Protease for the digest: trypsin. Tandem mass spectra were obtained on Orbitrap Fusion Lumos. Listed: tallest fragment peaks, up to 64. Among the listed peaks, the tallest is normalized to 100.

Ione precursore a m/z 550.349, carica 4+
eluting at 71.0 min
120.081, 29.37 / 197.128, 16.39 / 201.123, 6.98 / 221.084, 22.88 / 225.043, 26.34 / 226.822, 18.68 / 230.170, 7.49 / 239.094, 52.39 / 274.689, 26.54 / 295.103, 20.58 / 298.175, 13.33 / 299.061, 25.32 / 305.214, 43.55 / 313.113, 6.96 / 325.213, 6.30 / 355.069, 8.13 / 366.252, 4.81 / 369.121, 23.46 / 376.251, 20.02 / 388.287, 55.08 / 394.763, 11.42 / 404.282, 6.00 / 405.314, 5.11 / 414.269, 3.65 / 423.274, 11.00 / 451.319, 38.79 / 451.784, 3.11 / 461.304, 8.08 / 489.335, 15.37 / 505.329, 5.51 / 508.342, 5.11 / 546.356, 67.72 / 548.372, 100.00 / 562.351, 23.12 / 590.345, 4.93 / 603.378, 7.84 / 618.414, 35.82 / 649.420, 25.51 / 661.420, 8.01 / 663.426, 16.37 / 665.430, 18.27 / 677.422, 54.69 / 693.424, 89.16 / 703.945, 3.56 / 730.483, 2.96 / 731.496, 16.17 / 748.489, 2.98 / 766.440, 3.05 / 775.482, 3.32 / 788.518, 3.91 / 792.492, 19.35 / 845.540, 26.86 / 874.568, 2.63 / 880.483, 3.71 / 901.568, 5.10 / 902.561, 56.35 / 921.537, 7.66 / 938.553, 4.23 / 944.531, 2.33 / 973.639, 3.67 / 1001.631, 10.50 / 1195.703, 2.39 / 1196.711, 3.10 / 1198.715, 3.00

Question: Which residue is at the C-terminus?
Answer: Lysine, K.

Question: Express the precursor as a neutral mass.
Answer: In daltons, 2197.367, from (m/z − 1.00728) × 4.

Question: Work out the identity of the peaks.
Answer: 451.32 y1+ +K[+304.2071], 548.37 y2+ +P, 274.69 y2++, 649.42 y3+ +T, 325.21 y3++, 748.49 y4+ +V, 845.54 y5+ +P, 423.27 y5++, 703.95 y7++ +EK[+304.2071], 376.25 b1+ +[+304.2071]-A, 489.34 b2+ +L, 546.36 b3+ +G, 693.42 b4+ +F, 792.49 b5+ +V, 921.54 b6+ +E, 677.42 b7++ +K[+304.2071], 775.48 b9++ +PV, 730.48 y4-H2O+, 414.27 y5-H2O++, 665.43 a4+, 197.13 internal PV, 201.12 internal VT, 298.18 internal PVT, 562.35 internal EK[+304.2071], 661.42 internal VEK[+304.2071], 120.08 immonium F, 305.21 intact tag

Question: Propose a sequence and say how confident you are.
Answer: [+304.2071]-ALGFVEK[+304.2071]PVTPK[+304.2071] - confident, 99%

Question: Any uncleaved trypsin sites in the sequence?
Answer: Zero missed sites.

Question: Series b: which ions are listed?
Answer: b1, b2, b3, b4, b5, b6, b7 and b9.

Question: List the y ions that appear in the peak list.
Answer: y1, y2, y3, y4, y5 and y7.